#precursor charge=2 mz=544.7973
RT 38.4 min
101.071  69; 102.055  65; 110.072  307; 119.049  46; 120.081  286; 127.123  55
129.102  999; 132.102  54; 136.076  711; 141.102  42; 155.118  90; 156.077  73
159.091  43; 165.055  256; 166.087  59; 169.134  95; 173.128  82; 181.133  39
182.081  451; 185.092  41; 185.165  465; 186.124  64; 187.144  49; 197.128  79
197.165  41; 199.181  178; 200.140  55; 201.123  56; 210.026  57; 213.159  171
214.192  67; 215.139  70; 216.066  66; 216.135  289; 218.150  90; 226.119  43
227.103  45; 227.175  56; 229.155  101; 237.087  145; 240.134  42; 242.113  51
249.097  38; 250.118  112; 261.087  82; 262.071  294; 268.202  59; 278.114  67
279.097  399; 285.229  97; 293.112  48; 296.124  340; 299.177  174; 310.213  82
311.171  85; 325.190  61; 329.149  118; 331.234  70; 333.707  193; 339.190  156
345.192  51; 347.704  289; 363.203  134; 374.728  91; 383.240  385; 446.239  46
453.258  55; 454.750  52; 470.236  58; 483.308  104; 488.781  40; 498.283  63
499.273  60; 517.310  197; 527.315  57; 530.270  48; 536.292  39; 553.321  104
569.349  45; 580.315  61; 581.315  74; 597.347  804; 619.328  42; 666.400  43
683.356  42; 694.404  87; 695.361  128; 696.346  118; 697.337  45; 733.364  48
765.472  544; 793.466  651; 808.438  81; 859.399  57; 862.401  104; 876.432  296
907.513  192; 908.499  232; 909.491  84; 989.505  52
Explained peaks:
182.081  y1
296.124  y2
876.432  y7
213.159  b2
483.308  b4
597.347  b5
299.177  b5++
694.404  b6
347.704  b6++
793.466  b7
907.513  b8
278.114  y2-H2O
279.097  y2-NH3
859.399  y7-NH3
580.315  b5-NH3
339.190  b6-NH3++
185.165  a2
569.349  a5
666.400  a6
765.472  a7
311.171  internal-NPV
136.076  Y immonium
Potential peptides:
#1 VLNRNPVNY 99%
Chemical formula: C48H77N15O14
Error: +2.4 ppm
Explained intensity: 43%
Order taken from the database: V1-L2, N3-R4

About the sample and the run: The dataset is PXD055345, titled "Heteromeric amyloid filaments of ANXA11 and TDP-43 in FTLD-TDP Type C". Sample organism: Homo sapiens. Sample conditions: material: prefrontal cortex, sarkosyl-insoluble filament extract; clinical group: FTLD-TDP type C; extract: sarkosyl-insoluble, chymotrypsin digest; fraction: 3. enzyme=chymotrypsin. Fragmentation by HCD; spectra measured on Q Exactive Plus.